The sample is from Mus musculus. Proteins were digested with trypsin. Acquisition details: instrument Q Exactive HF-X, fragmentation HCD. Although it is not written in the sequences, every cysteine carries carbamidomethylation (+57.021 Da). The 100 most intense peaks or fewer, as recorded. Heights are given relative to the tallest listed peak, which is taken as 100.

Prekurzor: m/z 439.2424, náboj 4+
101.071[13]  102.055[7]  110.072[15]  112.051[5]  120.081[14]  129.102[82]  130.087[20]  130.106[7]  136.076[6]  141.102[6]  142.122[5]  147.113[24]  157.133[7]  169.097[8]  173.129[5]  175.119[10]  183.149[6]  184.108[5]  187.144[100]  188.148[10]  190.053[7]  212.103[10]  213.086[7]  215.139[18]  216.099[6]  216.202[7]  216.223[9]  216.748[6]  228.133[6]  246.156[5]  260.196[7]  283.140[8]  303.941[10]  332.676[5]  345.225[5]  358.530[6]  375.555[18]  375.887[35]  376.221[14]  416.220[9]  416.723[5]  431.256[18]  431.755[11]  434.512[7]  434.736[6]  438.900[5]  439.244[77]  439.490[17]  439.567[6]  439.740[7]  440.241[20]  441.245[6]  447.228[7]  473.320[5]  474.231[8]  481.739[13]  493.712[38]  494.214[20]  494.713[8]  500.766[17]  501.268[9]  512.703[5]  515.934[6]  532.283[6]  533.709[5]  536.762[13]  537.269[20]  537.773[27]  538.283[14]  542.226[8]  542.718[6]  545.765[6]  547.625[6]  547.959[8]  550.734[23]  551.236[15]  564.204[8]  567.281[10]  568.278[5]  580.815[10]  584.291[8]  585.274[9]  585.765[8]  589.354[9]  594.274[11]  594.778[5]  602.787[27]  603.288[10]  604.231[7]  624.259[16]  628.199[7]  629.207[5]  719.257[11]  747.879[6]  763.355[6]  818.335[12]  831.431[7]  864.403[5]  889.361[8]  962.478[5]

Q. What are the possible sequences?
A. LKHSQSPDSGKESLLK [99%]

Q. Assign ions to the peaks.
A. [(147.113, "y1 +K"), (260.196, "y2 +L"), (187.144, "y3²⁺ +L"), (589.354, "y5 +ES"), (431.256, "y8²⁺ +SGK"), (358.530, "y10³⁺ +PD"), (580.815, "y11²⁺ +S"), (547.625, "y15³⁺"), (447.228, "b8²⁺"), (747.879, "b14²⁺"), (129.102, "y1-H2O"), (130.087, "y1-NH3"), (332.676, "b6-NH3²⁺"), (962.478, "b9-H2O"), (481.739, "b9-H2O²⁺"), (434.736, "precursor-H2O⁴⁺"), (439.244, "precursor⁴⁺"), (101.071, "Imm-Q"), (102.055, "Imm-E"), (110.072, "Imm-H"), (130.106, "y1-H2O iso1"), (431.755, "y8²⁺ iso1"), (547.959, "y15³⁺ iso1")]

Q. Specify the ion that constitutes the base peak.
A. That peak, m/z 187.144, is y3²⁺: the last 3 residues (LLK), charge 2+.

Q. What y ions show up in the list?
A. y1, y2, y3, y5, y8, y10, y11 and y15.